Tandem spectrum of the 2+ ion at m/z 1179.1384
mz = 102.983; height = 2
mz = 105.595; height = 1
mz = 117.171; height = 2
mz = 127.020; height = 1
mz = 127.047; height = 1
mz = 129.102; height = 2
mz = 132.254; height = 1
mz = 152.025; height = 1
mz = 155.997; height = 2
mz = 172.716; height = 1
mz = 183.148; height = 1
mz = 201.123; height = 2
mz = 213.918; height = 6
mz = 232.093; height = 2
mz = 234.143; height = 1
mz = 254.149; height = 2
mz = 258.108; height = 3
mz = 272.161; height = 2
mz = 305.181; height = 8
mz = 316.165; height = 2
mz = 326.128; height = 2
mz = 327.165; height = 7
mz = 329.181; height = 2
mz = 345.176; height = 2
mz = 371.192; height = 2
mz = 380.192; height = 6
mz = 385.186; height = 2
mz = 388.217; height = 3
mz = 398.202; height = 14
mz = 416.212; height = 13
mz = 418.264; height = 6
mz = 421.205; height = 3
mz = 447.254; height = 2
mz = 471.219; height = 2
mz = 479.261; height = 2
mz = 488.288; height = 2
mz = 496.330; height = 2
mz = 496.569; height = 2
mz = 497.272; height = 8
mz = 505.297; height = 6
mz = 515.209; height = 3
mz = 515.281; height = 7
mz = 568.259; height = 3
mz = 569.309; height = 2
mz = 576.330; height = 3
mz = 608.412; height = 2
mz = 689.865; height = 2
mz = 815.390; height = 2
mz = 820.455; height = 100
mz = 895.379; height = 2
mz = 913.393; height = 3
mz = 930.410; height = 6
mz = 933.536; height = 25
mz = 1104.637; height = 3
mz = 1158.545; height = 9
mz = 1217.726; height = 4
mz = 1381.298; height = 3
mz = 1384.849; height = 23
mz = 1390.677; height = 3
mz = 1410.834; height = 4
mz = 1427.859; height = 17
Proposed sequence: SGSLAVDNADPILK[Carbamyl]IPFASIASK
Posterior probability: 0.90
Also possible: -
Elemental formula: C105H173N27O34
Calculated monoisotopic mass: 2356.2638 Da
Precursor error: -0.7 ppm
Bonds covered: 15 of 22
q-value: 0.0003
Taxon: Mus musculus
Precursor neutral mass: 2356.262 Da
Stretches of unproven order: S1-S3, D7-A9, P11-I12, P16-F17, S22-K23
Annotation:
mz = 102.983; height = 2; ann = ?
mz = 105.595; height = 1; ann = ?
mz = 117.171; height = 2; ann = ?
mz = 127.020; height = 1; ann = ?
mz = 127.047; height = 1; ann = ?
mz = 129.102; height = 2; ann = y1-H2O
mz = 132.254; height = 1; ann = ?
mz = 152.025; height = 1; ann = ?
mz = 155.997; height = 2; ann = ?
mz = 172.716; height = 1; ann = ?
mz = 183.148; height = 1; ann = ?
mz = 201.123; height = 2; ann = SL internal
mz = 213.918; height = 6; ann = ?
mz = 232.093; height = 2; ann = b3
mz = 234.143; height = 1; ann = y2
mz = 254.149; height = 2; ann = SLA-H2O internal
mz = 258.108; height = 3; ann = ?
mz = 272.161; height = 2; ann = SLA internal
mz = 305.181; height = 8; ann = y3
mz = 316.165; height = 2; ann = PFA internal
mz = 326.128; height = 2; ann = ?
mz = 327.165; height = 7; ann = b4-H2O
mz = 329.181; height = 2; ann = GSLA internal
mz = 345.176; height = 2; ann = b4
mz = 371.192; height = 2; ann = ?
mz = 380.192; height = 6; ann = ?
mz = 385.186; height = 2; ann = ?
mz = 388.217; height = 3; ann = a5
mz = 398.202; height = 14; ann = b5-H2O
mz = 416.212; height = 13; ann = b5
mz = 418.264; height = 6; ann = y4
mz = 421.205; height = 3; ann = ?
mz = 447.254; height = 2; ann = ?
mz = 471.219; height = 2; ann = ?
mz = 479.261; height = 2; ann = ?
mz = 488.288; height = 2; ann = ?
mz = 496.330; height = 2; ann = ?
mz = 496.569; height = 2; ann = ?
mz = 497.272; height = 8; ann = b6-H2O
mz = 505.297; height = 6; ann = y5
mz = 515.209; height = 3; ann = ?
mz = 515.281; height = 7; ann = b6
mz = 568.259; height = 3; ann = ?
mz = 569.309; height = 2; ann = ?
mz = 576.330; height = 3; ann = y6
mz = 608.412; height = 2; ann = PILK[Carbamyl]I internal
mz = 689.865; height = 2; ann = ?
mz = 815.390; height = 2; ann = b9
mz = 820.455; height = 100; ann = y8
mz = 895.379; height = 2; ann = ?
mz = 913.393; height = 3; ann = b10-NH3
mz = 930.410; height = 6; ann = b10
mz = 933.536; height = 25; ann = y9
mz = 1104.637; height = 3; ann = y10
mz = 1158.545; height = 9; ann = ?
mz = 1217.726; height = 4; ann = y11
mz = 1381.298; height = 3; ann = ?
mz = 1384.849; height = 23; ann = ?
mz = 1390.677; height = 3; ann = ?
mz = 1410.834; height = 4; ann = y13-NH3
mz = 1427.859; height = 17; ann = y13

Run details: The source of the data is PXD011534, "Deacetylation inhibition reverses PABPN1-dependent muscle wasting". Sample origin: Mus musculus. Proteins were subjected to digestion with trypsin. The data come from Q Exactive.